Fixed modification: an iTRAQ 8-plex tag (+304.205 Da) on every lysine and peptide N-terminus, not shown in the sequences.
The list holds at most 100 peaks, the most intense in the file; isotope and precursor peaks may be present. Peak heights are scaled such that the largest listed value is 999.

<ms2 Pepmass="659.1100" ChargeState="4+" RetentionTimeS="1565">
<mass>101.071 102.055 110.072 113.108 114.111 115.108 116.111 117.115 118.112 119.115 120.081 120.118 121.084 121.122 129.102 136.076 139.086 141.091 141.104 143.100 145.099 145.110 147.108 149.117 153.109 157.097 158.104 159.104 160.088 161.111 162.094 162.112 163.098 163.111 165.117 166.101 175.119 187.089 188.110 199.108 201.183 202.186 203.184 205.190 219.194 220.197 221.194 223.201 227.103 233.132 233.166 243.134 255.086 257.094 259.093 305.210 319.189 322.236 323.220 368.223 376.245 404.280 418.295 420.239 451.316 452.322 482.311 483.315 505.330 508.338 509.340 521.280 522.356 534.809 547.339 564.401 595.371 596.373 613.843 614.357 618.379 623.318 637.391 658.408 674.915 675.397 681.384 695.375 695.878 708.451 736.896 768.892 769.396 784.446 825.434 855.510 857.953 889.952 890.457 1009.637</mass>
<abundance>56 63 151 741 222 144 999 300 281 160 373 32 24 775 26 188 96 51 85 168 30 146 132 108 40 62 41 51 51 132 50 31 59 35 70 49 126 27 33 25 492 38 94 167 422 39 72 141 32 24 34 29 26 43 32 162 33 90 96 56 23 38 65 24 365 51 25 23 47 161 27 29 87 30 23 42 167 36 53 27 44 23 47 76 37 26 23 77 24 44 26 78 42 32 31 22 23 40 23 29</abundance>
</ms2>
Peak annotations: 451.32 y1+ +K, 508.34 y2+ +G, 595.37 y3+ +S, 708.45 y4+ +L, 855.51 y5+ +F, 521.28 b2+ +TD, 534.81 b4++ +KD, 613.84 b6++ +TG, 695.38 b7++ +Y, 768.89 b8++ +M(ox), 825.43 b9++ +L, 889.95 b10++ +E, 102.06 immonium E, 136.08 immonium Y, 305.21 cleaved tag, 113.11 tag reporter, 114.11 tag reporter, 115.11 tag reporter, 116.11 tag reporter, 117.12 tag reporter, 118.11 tag reporter, 119.12 tag reporter, 120.12 tag reporter, 121.12 tag reporter, 452.32 y1+ iso1, 509.34 y2+ iso1, 596.37 y3+ iso1, 695.88 b7++ iso1, 769.40 b8++ iso1, 890.46 b10++ iso1
Assignment: TDKDTGYM(ox)LEFLSGK
Conf.: 99%
Alternative assignments: -
Matched intensity: 51%
Bond coverage: 11 of 14
Protein: Fascin (A0A3Q1GQQ5)
Order not shown by the fragments: T1-D2, K3-D4, T5-G6

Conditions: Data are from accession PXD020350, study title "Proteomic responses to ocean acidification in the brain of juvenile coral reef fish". Sample: Acanthochromis polyacanthus. Sample details: material: whole brain; time: juvenile, 5 weeks old; extract: protein, tryptic peptides, SCX fractionated; mixed channels: control and elevated CO2 (short-term, long-term, inter-generational) for sensitive and tolerant parental phenotypes. Protease for the digest: trypsin. Recorded on Q Exactive HF.